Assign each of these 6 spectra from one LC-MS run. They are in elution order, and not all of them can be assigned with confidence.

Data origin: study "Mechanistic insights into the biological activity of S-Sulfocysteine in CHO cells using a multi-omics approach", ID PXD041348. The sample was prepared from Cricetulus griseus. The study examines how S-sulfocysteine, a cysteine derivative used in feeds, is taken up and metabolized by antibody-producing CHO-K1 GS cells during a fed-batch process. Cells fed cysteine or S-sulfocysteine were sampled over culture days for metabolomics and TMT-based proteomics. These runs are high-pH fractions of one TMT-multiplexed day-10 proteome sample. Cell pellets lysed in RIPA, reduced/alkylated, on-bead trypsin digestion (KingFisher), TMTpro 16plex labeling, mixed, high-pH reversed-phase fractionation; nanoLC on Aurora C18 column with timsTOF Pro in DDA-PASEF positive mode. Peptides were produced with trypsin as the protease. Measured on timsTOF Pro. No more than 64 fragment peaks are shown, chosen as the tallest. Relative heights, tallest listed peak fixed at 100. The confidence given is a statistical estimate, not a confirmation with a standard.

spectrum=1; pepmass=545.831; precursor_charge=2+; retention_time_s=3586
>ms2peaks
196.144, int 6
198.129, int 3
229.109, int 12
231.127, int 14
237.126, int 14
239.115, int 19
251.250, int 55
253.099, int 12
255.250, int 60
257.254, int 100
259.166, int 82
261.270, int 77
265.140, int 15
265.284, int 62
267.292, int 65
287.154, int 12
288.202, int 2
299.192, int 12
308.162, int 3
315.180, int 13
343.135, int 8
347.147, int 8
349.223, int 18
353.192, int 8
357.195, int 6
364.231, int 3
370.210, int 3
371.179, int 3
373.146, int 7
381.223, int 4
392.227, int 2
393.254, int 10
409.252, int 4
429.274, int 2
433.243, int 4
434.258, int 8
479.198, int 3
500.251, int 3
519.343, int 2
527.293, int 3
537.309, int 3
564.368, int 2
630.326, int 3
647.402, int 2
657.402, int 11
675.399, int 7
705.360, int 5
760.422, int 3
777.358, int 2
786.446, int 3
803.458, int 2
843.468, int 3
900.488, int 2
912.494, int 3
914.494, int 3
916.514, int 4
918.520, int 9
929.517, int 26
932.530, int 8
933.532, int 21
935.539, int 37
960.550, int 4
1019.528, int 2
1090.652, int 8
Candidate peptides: unassigned
Neutral mass: 1089.647 Da

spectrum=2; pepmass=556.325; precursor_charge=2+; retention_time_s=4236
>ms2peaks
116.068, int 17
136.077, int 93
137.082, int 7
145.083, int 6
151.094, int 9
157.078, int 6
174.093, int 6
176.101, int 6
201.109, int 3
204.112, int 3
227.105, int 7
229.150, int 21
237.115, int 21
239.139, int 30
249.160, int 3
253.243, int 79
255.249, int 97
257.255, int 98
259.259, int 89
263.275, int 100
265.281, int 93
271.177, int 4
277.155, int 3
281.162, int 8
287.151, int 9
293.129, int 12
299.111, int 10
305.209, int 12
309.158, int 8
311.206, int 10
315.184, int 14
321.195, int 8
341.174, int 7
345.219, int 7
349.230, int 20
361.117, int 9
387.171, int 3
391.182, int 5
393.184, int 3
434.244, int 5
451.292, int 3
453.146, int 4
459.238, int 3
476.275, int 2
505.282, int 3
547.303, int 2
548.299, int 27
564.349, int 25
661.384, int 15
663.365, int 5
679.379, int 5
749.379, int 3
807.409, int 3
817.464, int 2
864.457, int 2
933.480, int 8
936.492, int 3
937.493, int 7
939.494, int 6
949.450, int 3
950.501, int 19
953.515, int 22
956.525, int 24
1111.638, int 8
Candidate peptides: no confident match
Neutral mass: 1110.635 Da

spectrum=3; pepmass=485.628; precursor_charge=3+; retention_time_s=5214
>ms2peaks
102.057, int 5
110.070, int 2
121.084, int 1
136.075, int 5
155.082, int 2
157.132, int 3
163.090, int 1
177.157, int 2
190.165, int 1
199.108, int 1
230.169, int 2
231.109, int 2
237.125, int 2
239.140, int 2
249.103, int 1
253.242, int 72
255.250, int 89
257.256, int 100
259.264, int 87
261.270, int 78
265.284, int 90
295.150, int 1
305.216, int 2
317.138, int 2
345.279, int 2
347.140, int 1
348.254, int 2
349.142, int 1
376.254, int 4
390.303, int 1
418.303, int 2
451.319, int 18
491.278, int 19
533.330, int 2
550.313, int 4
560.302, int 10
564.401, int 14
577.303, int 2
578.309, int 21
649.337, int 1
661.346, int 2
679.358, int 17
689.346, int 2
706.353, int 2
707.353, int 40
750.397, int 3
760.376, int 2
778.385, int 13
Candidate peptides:
- [TMTpro]-ADSEAILK[TMTpro], 95%
Neutral mass: 1453.862 Da; Residues whose order the peaks leave open: none
Ions assigned: y1+ 451.32, y2+ 564.40, b1+ 376.25, b2+ 491.28, b3+ 578.31, b4+ 707.35, b5+ 778.39, b3-H2O+ 560.30, b4-H2O+ 689.35, b5-H2O+ 760.38, a1+ 348.25, a3+ 550.31, a4+ 679.36, a5+ 750.40, intact tag 305.22

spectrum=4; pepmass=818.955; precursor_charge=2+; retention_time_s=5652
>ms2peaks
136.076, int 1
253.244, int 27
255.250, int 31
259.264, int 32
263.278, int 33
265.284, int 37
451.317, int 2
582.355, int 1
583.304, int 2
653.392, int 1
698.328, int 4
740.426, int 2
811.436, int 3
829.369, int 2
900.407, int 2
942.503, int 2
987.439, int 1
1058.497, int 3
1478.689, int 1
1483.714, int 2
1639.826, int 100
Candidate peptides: no peptide assigned
Neutral mass: 1635.895 Da

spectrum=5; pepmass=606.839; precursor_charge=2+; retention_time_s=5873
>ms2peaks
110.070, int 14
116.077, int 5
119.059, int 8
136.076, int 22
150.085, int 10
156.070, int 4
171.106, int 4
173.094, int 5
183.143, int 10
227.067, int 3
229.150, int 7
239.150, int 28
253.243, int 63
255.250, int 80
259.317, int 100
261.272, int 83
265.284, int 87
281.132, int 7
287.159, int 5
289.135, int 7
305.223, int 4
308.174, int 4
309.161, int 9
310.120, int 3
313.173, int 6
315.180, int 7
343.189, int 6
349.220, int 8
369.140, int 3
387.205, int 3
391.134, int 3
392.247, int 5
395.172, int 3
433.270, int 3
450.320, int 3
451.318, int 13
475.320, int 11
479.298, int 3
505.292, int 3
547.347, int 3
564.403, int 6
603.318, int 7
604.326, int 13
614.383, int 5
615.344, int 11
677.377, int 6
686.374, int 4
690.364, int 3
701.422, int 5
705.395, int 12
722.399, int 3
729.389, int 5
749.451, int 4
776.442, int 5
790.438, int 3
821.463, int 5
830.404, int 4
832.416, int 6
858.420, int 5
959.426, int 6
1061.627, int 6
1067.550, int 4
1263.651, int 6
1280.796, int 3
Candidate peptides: unassigned
Neutral mass: 1211.663 Da

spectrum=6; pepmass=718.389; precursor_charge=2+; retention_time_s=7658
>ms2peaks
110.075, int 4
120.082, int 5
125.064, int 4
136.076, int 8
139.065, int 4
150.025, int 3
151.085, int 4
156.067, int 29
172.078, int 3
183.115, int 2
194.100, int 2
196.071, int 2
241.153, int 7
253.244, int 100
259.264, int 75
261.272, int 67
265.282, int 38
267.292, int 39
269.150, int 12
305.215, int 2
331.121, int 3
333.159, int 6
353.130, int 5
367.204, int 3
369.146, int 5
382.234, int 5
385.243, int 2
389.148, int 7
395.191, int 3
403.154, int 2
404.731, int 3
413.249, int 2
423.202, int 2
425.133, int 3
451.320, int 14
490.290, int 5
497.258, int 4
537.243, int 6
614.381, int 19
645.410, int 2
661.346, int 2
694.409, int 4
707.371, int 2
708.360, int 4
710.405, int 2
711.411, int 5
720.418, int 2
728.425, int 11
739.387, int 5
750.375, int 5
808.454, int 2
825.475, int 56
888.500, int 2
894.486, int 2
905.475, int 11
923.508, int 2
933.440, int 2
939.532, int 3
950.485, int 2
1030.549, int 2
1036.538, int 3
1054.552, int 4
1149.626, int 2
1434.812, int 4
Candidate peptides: no confident match
Neutral mass: 1434.763 Da